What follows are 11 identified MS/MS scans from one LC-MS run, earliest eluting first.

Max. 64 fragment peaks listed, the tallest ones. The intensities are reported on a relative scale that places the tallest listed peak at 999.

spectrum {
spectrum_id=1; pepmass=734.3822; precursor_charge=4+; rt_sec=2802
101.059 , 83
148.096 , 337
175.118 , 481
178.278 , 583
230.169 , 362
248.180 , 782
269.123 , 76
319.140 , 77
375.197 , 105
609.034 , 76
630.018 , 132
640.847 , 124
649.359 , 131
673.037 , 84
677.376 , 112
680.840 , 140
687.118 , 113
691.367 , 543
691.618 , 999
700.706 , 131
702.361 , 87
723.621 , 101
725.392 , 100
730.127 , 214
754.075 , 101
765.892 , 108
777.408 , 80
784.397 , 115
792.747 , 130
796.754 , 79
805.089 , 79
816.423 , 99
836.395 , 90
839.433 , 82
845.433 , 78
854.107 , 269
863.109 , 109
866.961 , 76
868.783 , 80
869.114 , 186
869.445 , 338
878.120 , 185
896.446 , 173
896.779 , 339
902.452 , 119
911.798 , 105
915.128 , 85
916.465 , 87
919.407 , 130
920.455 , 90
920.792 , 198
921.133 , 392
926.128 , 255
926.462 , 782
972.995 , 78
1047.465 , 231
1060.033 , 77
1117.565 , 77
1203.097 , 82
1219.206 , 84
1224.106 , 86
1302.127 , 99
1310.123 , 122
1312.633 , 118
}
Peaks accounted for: 175.118: y1 +R, 375.197: y3 +AE, 919.407: y9, 1047.465: y11 +GA, 784.397: y13 2+ +YK[TMT6plex], 836.395: b6, 640.847: b8 2+ +SK[TMT6plex], 765.892: b10 2+ +SY, 630.018: b11 3+ +K[TMT6plex], 777.408: b17 3+, 854.107: b19 3+ +TE, 920.792: b21 3+ +AE, 730.127: prec-NH3 4+, 230.169: tag ion, 921.133: b21 3+ iso1
Top candidate: [TMT6plex]-GDSAFESK[TMT6plex]SYK[TMT6plex]GAGEAGTEAER (prob. 0.90)
PTMs: a TMT 6/10/11-plex tag on the N-terminus, a TMT 6/10/11-plex tag on K8 and a TMT 6/10/11-plex tag on K11 | Chemical formula: C117[13C]12H203N30[15N]3O44 | From protein: Fibrinogen alpha chain (FGA, A0A8I3NBI4) | Position in protein: 630-651

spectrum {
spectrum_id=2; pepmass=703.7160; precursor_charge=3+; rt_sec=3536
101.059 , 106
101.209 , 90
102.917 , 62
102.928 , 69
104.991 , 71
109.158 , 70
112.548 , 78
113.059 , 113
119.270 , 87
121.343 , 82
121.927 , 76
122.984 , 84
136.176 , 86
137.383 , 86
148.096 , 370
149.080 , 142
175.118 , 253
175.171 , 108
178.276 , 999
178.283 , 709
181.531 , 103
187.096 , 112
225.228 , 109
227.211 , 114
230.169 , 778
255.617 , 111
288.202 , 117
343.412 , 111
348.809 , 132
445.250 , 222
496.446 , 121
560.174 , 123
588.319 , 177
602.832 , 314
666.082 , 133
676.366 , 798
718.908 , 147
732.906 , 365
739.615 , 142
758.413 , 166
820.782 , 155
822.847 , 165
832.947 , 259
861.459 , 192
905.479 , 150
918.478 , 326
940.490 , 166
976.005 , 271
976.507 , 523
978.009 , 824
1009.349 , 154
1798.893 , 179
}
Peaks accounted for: 175.118: y1 +R, 445.250: y5, 758.413: y8 +IAE, 905.479: y9 +F, 602.832: b7 2+, 676.366: b8 2+ +F, 732.906: b9 2+ +I, 832.947: b11 2+ +AE, 861.459: b12 2+ +G, 918.478: b14 2+ +GG, 230.169: tag ion
Top candidate: [TMT6plex]-TNSK[TMT6plex]EGEFIAEGGGVR (prob. 0.90)
PTMs: a TMT 6/10/11-plex tag on the N-terminus and a TMT 6/10/11-plex tag on K4 | Chemical formula: C85[13C]8H151N23[15N]2O30 | From protein: Fibrinogen alpha chain (FGA, P68213) | Position in protein: 1-16

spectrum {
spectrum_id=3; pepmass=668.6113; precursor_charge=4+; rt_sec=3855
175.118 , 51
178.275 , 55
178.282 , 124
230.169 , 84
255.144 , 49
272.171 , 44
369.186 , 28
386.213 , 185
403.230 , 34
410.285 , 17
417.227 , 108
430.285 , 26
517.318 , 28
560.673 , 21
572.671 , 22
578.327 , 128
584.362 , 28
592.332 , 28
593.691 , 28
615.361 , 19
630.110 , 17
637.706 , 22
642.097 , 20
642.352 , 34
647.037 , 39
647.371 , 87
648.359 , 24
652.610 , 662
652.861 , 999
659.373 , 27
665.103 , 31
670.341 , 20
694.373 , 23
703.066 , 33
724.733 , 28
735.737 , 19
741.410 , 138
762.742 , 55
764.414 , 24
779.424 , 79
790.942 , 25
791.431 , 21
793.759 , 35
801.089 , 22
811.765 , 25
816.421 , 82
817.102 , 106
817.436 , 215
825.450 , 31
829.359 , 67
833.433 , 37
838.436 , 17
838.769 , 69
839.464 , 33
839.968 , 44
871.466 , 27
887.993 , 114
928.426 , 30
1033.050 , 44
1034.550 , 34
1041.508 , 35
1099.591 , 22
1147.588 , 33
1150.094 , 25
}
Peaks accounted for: 175.118: y1 +R, 272.171: y2 +P, 386.213: y3 +N, 829.359: y7, 928.426: y8 +V, 1041.508: y9 +L, 871.466: y13 2+, 430.285: b2 +[TMT6plex]-SL, 517.318: b3 +S, 417.227: b5 2+ +C[Carbamidomethyl]R, 762.742: b16 3+, 255.144: y2-NH3, 369.186: y3-NH3, 839.464: y13-CH4SO 2+, 816.421: b5-NH3, 652.610: prec-CH4SO 4+, 230.169: tag ion, 652.861: prec-CH4SO 4+ iso1, 839.968: y13-CH4SO 2+ iso1
Top candidate: [TMT6plex]-SLSC[Carbamidomethyl]RPPM[Oxidation]VK[TMT6plex]LVC[Carbamidomethyl]PADNPR (prob. 0.98)
PTMs: a TMT 6/10/11-plex tag on the N-terminus, carbamidomethylation on C4, oxidation on M8, a TMT 6/10/11-plex tag on K10 and carbamidomethylation on C13 | Chemical formula: C108[13C]8H197N31[15N]2O32S3

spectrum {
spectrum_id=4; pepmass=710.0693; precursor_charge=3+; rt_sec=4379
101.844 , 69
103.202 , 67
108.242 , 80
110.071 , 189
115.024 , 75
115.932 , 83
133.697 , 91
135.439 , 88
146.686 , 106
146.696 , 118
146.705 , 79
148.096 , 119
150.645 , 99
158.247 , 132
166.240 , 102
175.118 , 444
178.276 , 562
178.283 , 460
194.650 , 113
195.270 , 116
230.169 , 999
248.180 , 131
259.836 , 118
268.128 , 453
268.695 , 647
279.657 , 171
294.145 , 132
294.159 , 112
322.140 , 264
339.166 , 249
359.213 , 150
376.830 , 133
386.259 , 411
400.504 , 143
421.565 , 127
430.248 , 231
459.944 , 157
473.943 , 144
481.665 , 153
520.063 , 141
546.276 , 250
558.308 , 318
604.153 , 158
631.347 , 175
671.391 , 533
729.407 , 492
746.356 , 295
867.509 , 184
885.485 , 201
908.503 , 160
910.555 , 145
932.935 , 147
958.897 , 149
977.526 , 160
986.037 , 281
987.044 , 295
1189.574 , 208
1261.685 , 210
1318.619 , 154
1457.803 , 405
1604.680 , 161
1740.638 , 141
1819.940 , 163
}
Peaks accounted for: 175.118: y1 +R, 1261.685: y8, 631.347: y8 2+, 1457.803: y10 +PV, 729.407: y10 2+, 359.213: b1 +[TMT6plex]-E, 430.248: b2 +A, 558.308: b3 +Q, 671.391: b4 +L, 867.509: b6 +PV, 910.555: internal PVIENK[TMT6plex], 230.169: tag ion
Top candidate: [TMT6plex]-EAQLPVIENK[TMT6plex]VC[Carbamidomethyl]NR (prob. 0.90)
PTMs: a TMT 6/10/11-plex tag on the N-terminus, a TMT 6/10/11-plex tag on K10 and carbamidomethylation on C12 | Chemical formula: C86[13C]8H160N24[15N]2O27S | From protein: Plasminogen (PLG, P80009) | Position in protein: 241-254

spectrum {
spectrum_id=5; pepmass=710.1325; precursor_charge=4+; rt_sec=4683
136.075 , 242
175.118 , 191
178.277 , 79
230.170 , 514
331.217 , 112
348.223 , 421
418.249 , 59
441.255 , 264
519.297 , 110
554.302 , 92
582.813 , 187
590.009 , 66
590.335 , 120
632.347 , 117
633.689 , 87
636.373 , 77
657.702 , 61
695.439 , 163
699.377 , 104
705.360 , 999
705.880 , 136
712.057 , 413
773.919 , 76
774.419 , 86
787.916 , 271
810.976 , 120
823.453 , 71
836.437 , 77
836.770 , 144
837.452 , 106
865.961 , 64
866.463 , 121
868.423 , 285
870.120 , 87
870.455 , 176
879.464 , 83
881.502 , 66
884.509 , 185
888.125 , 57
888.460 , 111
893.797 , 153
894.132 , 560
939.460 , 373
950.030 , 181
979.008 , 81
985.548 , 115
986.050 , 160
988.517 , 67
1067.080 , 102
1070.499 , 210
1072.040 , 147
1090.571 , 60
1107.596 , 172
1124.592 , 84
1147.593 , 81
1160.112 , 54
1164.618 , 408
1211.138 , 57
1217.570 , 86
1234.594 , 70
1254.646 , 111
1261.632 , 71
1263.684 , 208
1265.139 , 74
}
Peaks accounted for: 175.118: y1 +R, 695.439: y3 +K[TMT6plex]Y, 348.223: y3 2+, 881.502: y5 +AD, 441.255: y5 2+, 1107.596: y7 +PE, 554.302: y7 2+, 1164.618: y8 +G, 582.813: y8 2+, 1263.684: y9 +V, 632.347: y9 2+, 810.976: y10 2+ +K[TMT6plex], 884.509: y11 2+ +F, 590.009: y11 3+, 950.030: y12 2+ +M, 633.689: y12 3+, 985.548: y13 2+ +A, 1067.080: y14 2+ +Y, 1124.592: y15 2+ +D, 1160.112: y16 2+ +A, 836.437: y18 3+ +ST, 331.217: b1 +[TMT6plex]-T, 418.249: b2 +S, 519.297: b3 +T, 590.335: b4 +A, 705.360: b5 +D, 868.423: b6 +Y, 939.460: b7 +A, 1070.499: b8 +M, 1217.570: b9 +F, 787.916: b10 2+ +K[TMT6plex], 837.452: b11 2+ +V, 865.961: b12 2+ +G, 979.008: b14 2+ +PE, 1072.040: b16 2+ +AD, 1090.571: y7-NH3, 1147.593: y8-NH3, 705.880: prec-NH3 4+, 636.373: internal MFK[TMT6plex], 136.075: imm Y, 230.170: tag ion, 836.770: y18 3+ iso1, 866.463: b12 2+ iso1, 986.050: y13 2+ iso1
Top candidate: [TMT6plex]-TSTADYAMFK[TMT6plex]VGPEADK[TMT6plex]YR (prob. 0.99)
PTMs: a TMT 6/10/11-plex tag on the N-terminus, a TMT 6/10/11-plex tag on K10 and a TMT 6/10/11-plex tag on K17 | Chemical formula: C119[13C]12H204N27[15N]3O37S | From protein: Fibrinogen gamma chain (FGG, A0A8P0TNR1) | Position in protein: 283-301

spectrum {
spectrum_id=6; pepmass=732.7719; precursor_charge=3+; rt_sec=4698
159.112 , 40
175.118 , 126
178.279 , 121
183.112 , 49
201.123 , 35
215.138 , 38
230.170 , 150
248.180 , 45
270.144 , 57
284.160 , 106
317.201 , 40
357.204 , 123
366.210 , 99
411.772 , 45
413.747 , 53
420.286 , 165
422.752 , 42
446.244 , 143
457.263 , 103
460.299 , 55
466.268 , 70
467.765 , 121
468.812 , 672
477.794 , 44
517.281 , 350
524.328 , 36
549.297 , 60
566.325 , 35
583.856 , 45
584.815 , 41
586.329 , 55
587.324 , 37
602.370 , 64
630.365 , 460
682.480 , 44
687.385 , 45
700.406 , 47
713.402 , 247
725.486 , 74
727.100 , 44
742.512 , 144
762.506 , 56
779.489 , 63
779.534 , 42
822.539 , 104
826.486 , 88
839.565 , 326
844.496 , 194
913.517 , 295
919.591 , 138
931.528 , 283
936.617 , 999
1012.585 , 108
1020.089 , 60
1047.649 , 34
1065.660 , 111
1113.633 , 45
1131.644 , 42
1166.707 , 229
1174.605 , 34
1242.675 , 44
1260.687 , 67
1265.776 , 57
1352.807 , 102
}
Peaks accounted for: 175.118: y1 +R, 742.512: y4 +PK[TMT6plex]I, 839.565: y5 +P, 420.286: y5 2+, 936.617: y6 +P, 468.812: y6 2+, 1065.660: y7 +E, 1166.707: y8 +T, 583.856: y8 2+, 1265.776: y9 +V, 1352.807: y10 +S, 317.201: b1 +[TMT6plex]-S, 446.244: b2 +E, 517.281: b3 +A, 630.365: b4 +I, 844.496: b6 +TL, 931.528: b7 +S, 1131.644: b9 +VT, 1260.687: b10 +E, 725.486: y4-NH3, 822.539: y5-NH3, 411.772: y5-NH3 2+, 919.591: y6-NH3, 460.299: y6-NH3 2+, 1047.649: y7-H2O, 524.328: y7-H2O 2+, 713.402: b5-H2O, 826.486: b6-H2O, 913.517: b7-H2O, 1012.585: b8-H2O, 1113.633: b9-H2O, 1242.675: b10-H2O, 602.370: a4, 727.100: prec-NH3 3+, 183.112: internal LS-H2O, 201.123: internal LS, 215.138: internal IT, 762.506: internal PPPK[TMT6plex]I, 230.170: tag ion
Top candidate: [TMT6plex]-SEAITLSVTEPPPK[TMT6plex]IR (prob. 0.99)
PTMs: a TMT 6/10/11-plex tag on the N-terminus and a TMT 6/10/11-plex tag on K14 | Chemical formula: C93[13C]8H172N22[15N]2O29 | From protein: Fc receptor like 2 (LOC490399, A0A8C0YZN7) | Position in protein: 421-436

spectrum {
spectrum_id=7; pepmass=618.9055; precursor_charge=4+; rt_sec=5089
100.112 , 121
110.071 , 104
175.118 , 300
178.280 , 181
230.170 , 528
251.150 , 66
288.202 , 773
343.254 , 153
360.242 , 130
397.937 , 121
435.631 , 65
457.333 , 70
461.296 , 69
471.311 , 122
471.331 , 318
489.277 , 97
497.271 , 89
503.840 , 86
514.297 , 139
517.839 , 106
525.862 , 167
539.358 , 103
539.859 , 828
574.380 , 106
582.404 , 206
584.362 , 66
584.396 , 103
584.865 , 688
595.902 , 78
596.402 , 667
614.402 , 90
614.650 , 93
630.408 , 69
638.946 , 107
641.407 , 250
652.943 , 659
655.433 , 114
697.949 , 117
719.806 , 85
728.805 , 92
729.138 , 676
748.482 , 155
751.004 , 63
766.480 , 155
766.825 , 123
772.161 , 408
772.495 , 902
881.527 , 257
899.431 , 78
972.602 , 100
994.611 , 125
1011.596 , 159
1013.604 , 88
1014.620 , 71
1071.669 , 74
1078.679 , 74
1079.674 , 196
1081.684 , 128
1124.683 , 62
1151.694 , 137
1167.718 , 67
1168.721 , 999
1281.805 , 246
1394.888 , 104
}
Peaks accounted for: 175.118: y1 +R, 288.202: y2 +I, 514.297: y4 +PE, 972.602: y6 +TK[TMT6plex], 1071.669: y7 +V, 1168.721: y8 +P, 584.865: y8 2+, 1281.805: y9 +L, 641.407: y9 2+, 1394.888: y10 +L, 697.949: y10 2+, 766.480: y11 2+ +H, 630.408: y12 3+ +K[TMT6plex], 343.254: b1 +[TMT6plex]-L, 471.311: b2 +Q, 584.396: b3 +I, 471.331: b4 2+ +K[TMT6plex], 539.859: b5 2+ +H, 360.242: b5 3+, 596.402: b6 2+ +L, 397.937: b6 3+, 652.943: b7 2+ +L, 435.631: b7 3+, 751.004: b9 2+ +PV, 729.138: b13 3+, 766.825: b14 3+ +I, 497.271: y4-NH3, 1151.694: y8-NH3, 614.402: prec-H2O 4+, 614.650: prec-NH3 4+, 251.150: internal HL, 584.362: internal K[TMT6plex]PE, 655.433: internal PVTK[TMT6plex], 881.527: internal PVTK[TMT6plex]PE, 110.071: imm H, 230.170: tag ion
Top candidate: [TMT6plex]-LQIK[TMT6plex]HLLPVTK[TMT6plex]PEIR (prob. 0.99)
PTMs: a TMT 6/10/11-plex tag on the N-terminus, a TMT 6/10/11-plex tag on K4 and a TMT 6/10/11-plex tag on K11 | Chemical formula: C107[13C]12H205N26[15N]3O26

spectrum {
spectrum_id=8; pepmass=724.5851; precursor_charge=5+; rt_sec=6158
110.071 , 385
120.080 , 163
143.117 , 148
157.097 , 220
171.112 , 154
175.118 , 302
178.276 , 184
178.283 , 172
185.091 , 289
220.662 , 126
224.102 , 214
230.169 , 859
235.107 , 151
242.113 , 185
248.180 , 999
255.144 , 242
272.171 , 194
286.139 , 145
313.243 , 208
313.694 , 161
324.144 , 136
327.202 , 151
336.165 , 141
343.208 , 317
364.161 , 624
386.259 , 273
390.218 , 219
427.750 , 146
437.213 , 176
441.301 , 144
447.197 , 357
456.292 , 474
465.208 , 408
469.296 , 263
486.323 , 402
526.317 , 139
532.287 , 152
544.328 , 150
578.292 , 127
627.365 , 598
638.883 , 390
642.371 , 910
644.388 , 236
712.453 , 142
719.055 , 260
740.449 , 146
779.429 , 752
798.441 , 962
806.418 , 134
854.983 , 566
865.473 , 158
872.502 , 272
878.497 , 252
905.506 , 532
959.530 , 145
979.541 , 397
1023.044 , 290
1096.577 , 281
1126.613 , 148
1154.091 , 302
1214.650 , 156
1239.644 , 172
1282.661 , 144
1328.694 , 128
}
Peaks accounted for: 175.118: y1 +R, 272.171: y2 +P, 343.208: y3 +A, 456.292: y4 +I, 642.371: y5 +W, 779.429: y6 +H, 390.218: y6 2+, 878.497: y7 +V, 979.541: y8 +T, 1126.613: y9 +F, 255.144: y2-NH3, 224.102: internal PSG-H2O, 242.113: internal PSG, 286.139: internal GLD, 110.071: imm H, 120.080: imm F, 230.169: tag ion
Top candidate: [TMT6plex]-QK[TMT6plex]TGLDSPSGIDFSDITANSFTVHWIAPR (prob. 0.90)
PTMs: a TMT 6/10/11-plex tag on the N-terminus and a TMT 6/10/11-plex tag on K2 | Chemical formula: C157[13C]8H254N40[15N]2O49

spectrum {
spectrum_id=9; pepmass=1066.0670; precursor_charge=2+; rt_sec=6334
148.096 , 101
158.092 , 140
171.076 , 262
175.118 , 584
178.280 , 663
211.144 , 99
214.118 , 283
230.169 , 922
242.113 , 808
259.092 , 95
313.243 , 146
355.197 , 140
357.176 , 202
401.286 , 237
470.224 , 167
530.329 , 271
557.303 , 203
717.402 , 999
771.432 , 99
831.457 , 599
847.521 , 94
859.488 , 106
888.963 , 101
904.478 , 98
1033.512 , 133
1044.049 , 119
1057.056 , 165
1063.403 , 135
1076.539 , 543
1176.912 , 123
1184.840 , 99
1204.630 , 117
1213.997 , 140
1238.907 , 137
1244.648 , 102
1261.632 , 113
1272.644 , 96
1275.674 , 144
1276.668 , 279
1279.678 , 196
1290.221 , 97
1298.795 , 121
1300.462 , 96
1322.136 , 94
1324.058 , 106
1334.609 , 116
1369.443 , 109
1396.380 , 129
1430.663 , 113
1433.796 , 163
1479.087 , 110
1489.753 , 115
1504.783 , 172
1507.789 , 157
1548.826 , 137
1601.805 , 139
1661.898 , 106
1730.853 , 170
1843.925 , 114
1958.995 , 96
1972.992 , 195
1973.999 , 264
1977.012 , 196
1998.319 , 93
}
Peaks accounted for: 175.118: y1 +R, 401.286: y3 +LL, 530.329: y4 +E, 859.488: y7 +TVE, 1076.539: y9 +GC[Carbamidomethyl], 1433.796: y10 +K[TMT6plex], 717.402: y10 2+, 1548.826: y11 +D, 1661.898: y12 +L, 831.457: y12 2+, 888.963: y13 2+ +D, 171.076: b2 +[Acetyl]-AG, 242.113: b3 +A, 355.197: b4 +L, 470.224: b5 +D, 1272.644: b10, 1601.805: b13 +TVE, 1730.853: b14 +E, 1843.925: b15 +L, 158.092: y1-NH3, 214.118: a3, 1244.648: a10, 1057.056: prec-H2O 2+, 259.092: internal EE, 357.176: internal GALD, 230.169: tag ion
Top candidate: [Acetyl]-AGALDLDK[TMT6plex]GC[Carbamidomethyl]TVEELLR (prob. 0.99)
PTMs: acetylation on the N-terminus, a TMT 6/10/11-plex tag on K8 and carbamidomethylation on C10 | Chemical formula: C88[13C]4H156N23[15N]O31S | From protein: RAS guanyl-releasing protein 2 (RASGRP2, A0A8I3Q868) | Position in protein: 2-18

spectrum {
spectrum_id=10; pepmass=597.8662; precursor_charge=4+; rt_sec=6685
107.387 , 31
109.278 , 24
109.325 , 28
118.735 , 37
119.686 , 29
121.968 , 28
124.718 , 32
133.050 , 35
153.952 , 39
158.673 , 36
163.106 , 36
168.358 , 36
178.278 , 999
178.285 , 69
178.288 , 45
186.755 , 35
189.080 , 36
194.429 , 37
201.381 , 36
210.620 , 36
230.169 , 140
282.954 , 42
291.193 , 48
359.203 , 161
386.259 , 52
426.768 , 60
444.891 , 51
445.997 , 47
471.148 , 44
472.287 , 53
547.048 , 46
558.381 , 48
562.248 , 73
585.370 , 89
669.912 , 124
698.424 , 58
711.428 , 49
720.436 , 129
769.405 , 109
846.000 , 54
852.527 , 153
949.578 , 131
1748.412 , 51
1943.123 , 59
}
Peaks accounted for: 359.203: y3 +PSR, 472.287: y4 +L, 585.370: y5 +L, 852.527: y8 +PGI, 426.768: y8 2+, 949.578: y9 +P, 769.405: b5, 669.912: b8 2+ +IVK[TMT6plex], 720.436: b9 2+ +T, 846.000: b12 2+ +PPG, 711.428: b9-H2O 2+, 558.381: internal VK[TMT6plex]T, 230.169: tag ion
Top candidate: [TMT6plex]-FFGTSIVK[TMT6plex]TPPGILLPSR (prob. 0.90)
PTMs: a TMT 6/10/11-plex tag on the N-terminus and a TMT 6/10/11-plex tag on K8 | Chemical formula: C108[13C]8H188N24[15N]2O27 | From protein: Fibrinogen alpha chain (FGA, A0A8I3NBI4) | Position in protein: 565-582

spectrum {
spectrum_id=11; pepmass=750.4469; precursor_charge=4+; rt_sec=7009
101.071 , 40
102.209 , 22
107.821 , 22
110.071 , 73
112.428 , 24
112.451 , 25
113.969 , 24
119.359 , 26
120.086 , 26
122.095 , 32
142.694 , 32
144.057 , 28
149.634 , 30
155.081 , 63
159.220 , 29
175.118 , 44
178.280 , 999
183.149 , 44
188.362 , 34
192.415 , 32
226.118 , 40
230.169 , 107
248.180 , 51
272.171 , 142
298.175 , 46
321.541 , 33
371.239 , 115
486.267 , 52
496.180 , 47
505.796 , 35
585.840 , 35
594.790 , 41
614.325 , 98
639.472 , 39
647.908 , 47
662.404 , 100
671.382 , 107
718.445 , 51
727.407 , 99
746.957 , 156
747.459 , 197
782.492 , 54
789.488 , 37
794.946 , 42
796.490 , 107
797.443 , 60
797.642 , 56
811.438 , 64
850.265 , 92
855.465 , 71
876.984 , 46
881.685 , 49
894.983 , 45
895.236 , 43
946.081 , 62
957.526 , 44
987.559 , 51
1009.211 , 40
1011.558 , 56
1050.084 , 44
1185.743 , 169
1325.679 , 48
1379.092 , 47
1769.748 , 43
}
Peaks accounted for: 175.118: y1 +R, 272.171: y2 +P, 371.239: y3 +V, 486.267: y4 +D, 614.325: y5 +Q, 727.407: y6 +L, 855.465: y7 +Q, 1011.558: y9 +GV, 1185.743: b9, 718.445: b11 2+ +HL, 746.957: b12 2+ +G, 796.490: b13 2+ +V, 298.175: internal PLS, 101.071: imm Q, 110.071: imm H, 230.169: tag ion, 747.459: b12 2+ iso1
Top candidate: [TMT6plex]-LLLFSPSVVHLGVPLSVGVQLQDVPR (prob. 0.99)
PTMs: a TMT 6/10/11-plex tag on the N-terminus | Chemical formula: C137[13C]4H233N34[15N]O36

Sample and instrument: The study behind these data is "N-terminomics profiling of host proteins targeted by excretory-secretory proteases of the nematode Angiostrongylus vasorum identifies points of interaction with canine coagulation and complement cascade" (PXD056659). Species in the dataset: Canis lupus familiaris and Angiostrongylus vasorum. Conditions of this sample: material: plasma (citrate); health: healthy; tmt channels: Angiostrongylus vasorum ESP-treated and PBS control, 5 dogs each; extract: post-polymer N-terminal peptides (TAILS). Digestion enzyme: trypsin. Data were collected with HCD fragmentation on Orbitrap Fusion Lumos.